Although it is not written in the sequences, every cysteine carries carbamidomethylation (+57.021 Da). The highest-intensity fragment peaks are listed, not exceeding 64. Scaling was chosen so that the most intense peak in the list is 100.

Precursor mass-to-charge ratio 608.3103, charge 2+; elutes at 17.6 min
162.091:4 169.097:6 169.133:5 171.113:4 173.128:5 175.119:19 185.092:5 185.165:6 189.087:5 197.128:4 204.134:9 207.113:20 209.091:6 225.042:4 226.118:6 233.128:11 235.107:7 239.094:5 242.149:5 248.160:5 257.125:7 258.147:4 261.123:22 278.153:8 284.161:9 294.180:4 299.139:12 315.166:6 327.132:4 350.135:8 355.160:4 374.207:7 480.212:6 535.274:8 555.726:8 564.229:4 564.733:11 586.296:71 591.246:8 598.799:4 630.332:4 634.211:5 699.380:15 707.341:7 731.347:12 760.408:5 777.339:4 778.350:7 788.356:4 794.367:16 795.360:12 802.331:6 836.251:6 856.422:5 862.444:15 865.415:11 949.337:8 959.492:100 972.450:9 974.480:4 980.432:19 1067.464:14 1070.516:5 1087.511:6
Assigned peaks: y_1 +R 175.12 | y_5 586.30 | y_6 +I 699.38 | y_7 +Y 862.44 | y_8 +P 959.49 | b_3 +GAQ 257.13 | b_6 +PYI 630.33 | b_8 +PE 856.42 | y_9-H2O²⁺ 535.27 | internal PYI 374.21
First choice: GAQPYIPENAR (prob. 99%)
Modifications: none
Elemental formula: C53H82N16O17
Monoisotopic mass: 1214.6044 Da
Error: +1.4 ppm
Explained intensity: 38%
Backbone bonds with an ion: 6 of 10
From protein: AP-4 complex subunit epsilon (LOC107776976, A0A1S3YJK6)
Position in protein: 628-638
Measured neutral mass: 1214.606 Da
Residues the ladder does not order: G1-Q3, P7-E8, N9-A10
Probable co-eluting peptide: FSDASVQSDMK (2+, m/z 607.77): b_2 235.11 | y_2 278.15 | b_3 350.14 | y_4 480.21 | y_6 707.34 | y_7 794.37 | y_8 865.42 | y_9 980.43 | y_10 1067.46

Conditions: Taxonomy: Nicotiana benthamiana. Sample details: material: leaf; treatment: biotin labelling; time: 2 h; extract: streptavidin enrichment of biotinylated proteins. The protease used was trypsin. Instrument: Q Exactive (fragmentation by HCD).